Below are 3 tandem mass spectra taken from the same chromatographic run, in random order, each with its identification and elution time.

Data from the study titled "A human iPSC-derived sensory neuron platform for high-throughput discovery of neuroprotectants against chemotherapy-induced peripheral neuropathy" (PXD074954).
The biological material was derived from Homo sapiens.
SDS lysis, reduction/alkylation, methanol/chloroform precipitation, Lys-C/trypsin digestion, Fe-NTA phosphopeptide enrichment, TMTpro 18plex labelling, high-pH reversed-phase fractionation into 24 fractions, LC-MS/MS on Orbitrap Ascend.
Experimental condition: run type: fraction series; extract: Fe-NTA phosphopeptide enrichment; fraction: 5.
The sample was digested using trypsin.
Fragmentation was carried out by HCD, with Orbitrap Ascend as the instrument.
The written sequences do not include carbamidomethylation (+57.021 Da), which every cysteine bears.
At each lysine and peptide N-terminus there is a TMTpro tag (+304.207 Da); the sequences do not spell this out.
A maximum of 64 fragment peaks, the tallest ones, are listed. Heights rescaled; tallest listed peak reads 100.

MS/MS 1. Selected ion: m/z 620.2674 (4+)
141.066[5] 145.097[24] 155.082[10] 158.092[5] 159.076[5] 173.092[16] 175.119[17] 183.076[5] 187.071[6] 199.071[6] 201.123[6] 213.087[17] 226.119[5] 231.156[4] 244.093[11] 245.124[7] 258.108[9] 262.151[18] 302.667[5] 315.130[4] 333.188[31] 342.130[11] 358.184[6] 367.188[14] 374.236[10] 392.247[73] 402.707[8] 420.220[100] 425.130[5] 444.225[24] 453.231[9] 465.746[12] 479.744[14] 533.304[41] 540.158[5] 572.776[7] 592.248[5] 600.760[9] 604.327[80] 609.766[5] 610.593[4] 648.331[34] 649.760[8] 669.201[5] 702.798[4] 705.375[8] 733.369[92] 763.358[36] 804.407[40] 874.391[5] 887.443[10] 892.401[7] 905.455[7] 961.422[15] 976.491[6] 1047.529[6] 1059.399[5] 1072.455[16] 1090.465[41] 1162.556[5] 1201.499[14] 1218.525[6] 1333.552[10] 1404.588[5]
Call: SPDEATAADQES(+79.97)EDDLSASR - 99%
Explained peaks:
141.066: SA-H2O internal
145.097: AT-CO internal
155.082: AT-H2O internal
158.092: y1-NH3
159.076: SA internal
173.092: AT internal
175.119: y1
187.071: AD internal
201.123: LS internal
213.087: PD internal
244.093: DQ internal
245.124: y2-NH3
258.108: QE internal
262.151: y2
315.130: ADQ internal
333.188: y3
342.130: PDE internal
392.247: b1
420.220: y4
533.304: y5
604.327: b3
609.766: y11-H3PO4 2+
648.331: y6
702.798: y13-H3PO4 2+
705.375: a4
733.369: b4
763.358: y7
804.407: b5
874.391: y8-H2O
887.443: b6-H2O
892.401: y8
905.455: b6
961.422: y9-H3PO4
976.491: b7
1047.529: b8
1059.399: y9
1090.465: y10-H3PO4
1162.556: b9
1218.525: y11-H3PO4
1333.552: y12-H3PO4
1404.588: y13-H3PO4
Retention time: 33.7 min

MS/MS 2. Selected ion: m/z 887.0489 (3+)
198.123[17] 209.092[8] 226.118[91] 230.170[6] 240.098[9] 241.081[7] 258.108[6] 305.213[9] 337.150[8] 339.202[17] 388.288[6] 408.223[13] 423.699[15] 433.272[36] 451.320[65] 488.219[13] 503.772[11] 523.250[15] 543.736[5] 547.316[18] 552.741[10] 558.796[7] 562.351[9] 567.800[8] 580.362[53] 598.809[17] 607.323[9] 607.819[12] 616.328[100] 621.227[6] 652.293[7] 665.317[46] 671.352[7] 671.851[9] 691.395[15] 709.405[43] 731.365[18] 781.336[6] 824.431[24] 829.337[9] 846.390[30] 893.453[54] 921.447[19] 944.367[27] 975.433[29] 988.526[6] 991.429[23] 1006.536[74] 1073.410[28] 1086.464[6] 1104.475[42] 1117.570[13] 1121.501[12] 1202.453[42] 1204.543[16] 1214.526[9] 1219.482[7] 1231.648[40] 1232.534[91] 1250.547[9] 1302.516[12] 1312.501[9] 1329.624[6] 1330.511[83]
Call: QNS(+79.97)DDEEQPQLS(+79.97)DEEK - 99%
Explained peaks:
198.123: QP-CO internal
226.118: QP internal
240.098: EQ-H2O internal
258.108: EQ internal
305.213: tag ion
339.202: PQL internal
433.272: b1
451.320: y1
503.772: y6-H3PO4 2+
547.316: b2
562.351: y2-H2O
567.800: y7-H3PO4 2+
580.362: y2
621.227: PQLS(+79.97)D internal
665.317: y8 2+
691.395: y3-H2O
709.405: y3
731.365: b4-H3PO4
824.431: y4
829.337: b4
846.390: b5-H3PO4
893.453: y5-H3PO4
944.367: b5
975.433: b6-H3PO4
991.429: y5
1006.536: y6-H3PO4
1073.410: b6
1104.475: b7-H3PO4
1202.453: b7
1231.648: y8-H3PO4
1232.534: b8-H3PO4
1302.516: a8
1312.501: b8-H2O
1329.624: y8
1330.511: b8
Retention time: 36.5 min

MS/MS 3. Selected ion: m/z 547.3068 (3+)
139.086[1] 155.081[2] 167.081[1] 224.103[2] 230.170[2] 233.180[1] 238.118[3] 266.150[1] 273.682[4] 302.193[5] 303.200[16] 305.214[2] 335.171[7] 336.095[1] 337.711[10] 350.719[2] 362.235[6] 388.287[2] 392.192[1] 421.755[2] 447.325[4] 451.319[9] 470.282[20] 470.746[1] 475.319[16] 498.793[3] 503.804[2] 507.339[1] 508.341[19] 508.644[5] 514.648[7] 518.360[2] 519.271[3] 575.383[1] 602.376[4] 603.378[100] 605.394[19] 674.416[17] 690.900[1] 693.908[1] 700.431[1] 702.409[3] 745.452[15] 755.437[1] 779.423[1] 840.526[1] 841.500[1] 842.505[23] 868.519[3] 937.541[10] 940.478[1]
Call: GLAGPPAS(+79.97)PGK - 99%
Explained peaks:
155.081: GP internal
266.150: PPA internal
303.200: y3 2+
305.214: tag ion
336.095: PAS(+79.97) internal
337.711: y4-H3PO4 2+
362.235: b1
421.755: y6-H3PO4 2+
447.325: a2
451.319: y1
470.282: y7-H3PO4 2+
470.746: y6 2+
475.319: b2
498.793: y8-H3PO4 2+
508.341: y2
514.648: precursor-H3PO4 3+
518.360: a3
519.271: y7 2+
575.383: a4
603.378: b4
605.394: y3
674.416: y4-H3PO4
700.431: b5
745.452: y5-H3PO4
840.526: a7
842.505: y6-H3PO4
868.519: b7
937.541: b8-H3PO4
940.478: y6
Retention time: 43.4 min